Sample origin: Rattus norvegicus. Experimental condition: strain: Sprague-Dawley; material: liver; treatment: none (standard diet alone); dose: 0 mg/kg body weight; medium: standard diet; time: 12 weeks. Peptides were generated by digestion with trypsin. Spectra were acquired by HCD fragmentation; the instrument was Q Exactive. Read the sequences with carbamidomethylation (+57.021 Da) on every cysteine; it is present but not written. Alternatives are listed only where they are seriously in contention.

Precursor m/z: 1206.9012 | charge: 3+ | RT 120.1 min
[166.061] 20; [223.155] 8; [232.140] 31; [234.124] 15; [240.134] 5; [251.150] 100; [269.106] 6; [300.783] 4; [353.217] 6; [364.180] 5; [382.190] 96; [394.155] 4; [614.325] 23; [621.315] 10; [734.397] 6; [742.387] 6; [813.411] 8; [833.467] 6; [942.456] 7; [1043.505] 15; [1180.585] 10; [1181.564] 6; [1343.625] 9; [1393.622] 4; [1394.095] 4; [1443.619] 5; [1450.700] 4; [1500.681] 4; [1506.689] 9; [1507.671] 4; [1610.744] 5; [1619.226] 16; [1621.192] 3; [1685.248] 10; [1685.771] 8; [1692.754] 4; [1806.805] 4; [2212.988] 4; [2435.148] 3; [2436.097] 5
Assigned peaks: 232.140: y2, 614.325: y6, 742.387: y7, 813.411: y8, 942.456: y9, 1043.505: y10, 1180.585: y11, 1343.625: y12, 1506.689: y13, 1692.754: y14, 1806.805: y15, 2212.988: y18, 1393.622: y23^2, 1619.226: y28^2, 251.150: b2, 382.190: b3, 621.315: b6, 734.397: b7, 833.467: b8, 1610.744: y28-NH3^2, 364.180: b3-H2O, 1685.248: b29-H2O^2, 1685.771: b29-NH3^2, 223.155: a2, 240.134: internal-PAA, 269.106: internal-HM, 353.217: internal-PAAL
Interpretation: IHMPAALVANLCDDKYNWYYHTEAQPGLDGR, 99%
Modified residues: only the fixed ones
Theoretical neutral mass: 3617.6820 Da
Precursor error: -0.1 ppm
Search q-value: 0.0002